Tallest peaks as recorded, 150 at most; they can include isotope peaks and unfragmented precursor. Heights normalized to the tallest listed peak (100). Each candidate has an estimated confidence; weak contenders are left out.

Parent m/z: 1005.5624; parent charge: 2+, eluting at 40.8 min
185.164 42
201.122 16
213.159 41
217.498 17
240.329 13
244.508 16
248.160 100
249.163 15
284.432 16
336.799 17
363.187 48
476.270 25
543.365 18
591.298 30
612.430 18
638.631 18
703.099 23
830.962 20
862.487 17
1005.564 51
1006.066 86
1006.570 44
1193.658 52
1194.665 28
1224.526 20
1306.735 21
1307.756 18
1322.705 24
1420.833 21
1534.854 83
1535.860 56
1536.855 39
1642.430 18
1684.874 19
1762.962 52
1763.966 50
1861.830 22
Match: IVLTGNPVRQDLIDIDTK
Reliability: good
Alternative assignments: nothing close
Mods: none
Chemical formula: C88H152N24O29
Monoisotopic mass: 2009.1157 Da
Precursor error: -2.7 ppm
Intensity explained: 73%
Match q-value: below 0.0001
Protein: UDP-N-acetylglucosamine--N-acetylmuramyl-(pentapeptide) pyrophosphoryl-undecaprenol N-acetylglucosamine transferase (murG, A5FIY3)
Location: 160-177
Measured neutral mass: 2009.110 Da
Identified fragments: 185.164 -> a2, 213.159 -> b2, 248.160 -> y2, 249.163 -> y2 isotope, 363.187 -> y3, 476.270 -> y4, 591.298 -> y5, 1005.564 -> precursor++, 1006.066 -> precursor++ isotope, 1006.570 -> precursor++ 2nd isotope, 1193.658 -> b11, 1194.665 -> b11 isotope, 1306.735 -> b12, 1534.854 -> b14, 1535.860 -> b14 isotope, 1536.855 -> b14 2nd isotope, 1684.874 -> y15, 1762.962 -> b16, 1763.966 -> b16 isotope

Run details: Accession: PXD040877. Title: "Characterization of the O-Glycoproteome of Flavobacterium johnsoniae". Sample organism: Flavobacterium johnsoniae UW101. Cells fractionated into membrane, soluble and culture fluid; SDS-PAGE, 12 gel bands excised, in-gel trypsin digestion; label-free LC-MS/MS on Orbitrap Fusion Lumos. The proteins had been digested by trypsin. The instrument was Orbitrap Fusion Lumos.